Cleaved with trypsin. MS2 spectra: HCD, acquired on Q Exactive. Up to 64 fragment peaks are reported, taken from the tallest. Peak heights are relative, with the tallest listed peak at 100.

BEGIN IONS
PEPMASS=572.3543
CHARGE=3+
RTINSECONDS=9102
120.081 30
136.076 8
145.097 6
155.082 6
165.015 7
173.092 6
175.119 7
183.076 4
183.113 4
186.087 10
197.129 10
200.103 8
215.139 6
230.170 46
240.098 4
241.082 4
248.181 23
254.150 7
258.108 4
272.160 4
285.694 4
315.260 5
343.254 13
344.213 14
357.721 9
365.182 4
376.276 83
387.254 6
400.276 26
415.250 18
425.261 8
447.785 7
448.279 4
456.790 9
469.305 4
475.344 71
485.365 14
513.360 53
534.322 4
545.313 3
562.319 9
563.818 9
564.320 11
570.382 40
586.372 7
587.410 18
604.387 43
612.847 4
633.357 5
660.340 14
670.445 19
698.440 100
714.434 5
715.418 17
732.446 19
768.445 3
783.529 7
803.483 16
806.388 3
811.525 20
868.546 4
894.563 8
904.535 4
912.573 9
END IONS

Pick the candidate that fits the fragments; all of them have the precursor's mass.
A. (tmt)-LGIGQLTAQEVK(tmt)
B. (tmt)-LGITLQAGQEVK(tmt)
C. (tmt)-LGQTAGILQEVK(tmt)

Option A: (tmt)-LGIGQLTAQEVK(tmt). b and y ions matched to peaks: 13 for A, 7 for B and 6 for C.

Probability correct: 99%
Annotation:
- 376.276: y1 +K(tmt)
- 475.344: y2 +V
- 604.387: y3 +E
- 732.446: y4 +Q
- 803.483: y5 +A
- 904.535: y6 +T
- 343.254: b1 +(tmt)-L
- 400.276: b2 +G
- 513.360: b3 +I
- 570.382: b4 +G
- 698.440: b5 +Q
- 811.525: b6 +L
- 912.573: b7 +T
- 586.372: y3-H2O
- 714.434: y4-H2O
- 715.418: y4-NH3
- 357.721: y4-H2O^2
- 894.563: b7-H2O
- 315.260: a1
- 485.365: a3
- 670.445: a5
- 783.529: a6
- 145.097: internal TA-CO
- 155.082: internal TA-H2O
- 173.092: internal TA
- 186.087: internal GQ
- 197.129: internal LT-H2O
- 200.103: internal AQ
- 215.139: internal LT
- 240.098: internal QE-H2O
- 258.108: internal QE
- 230.170: tag ion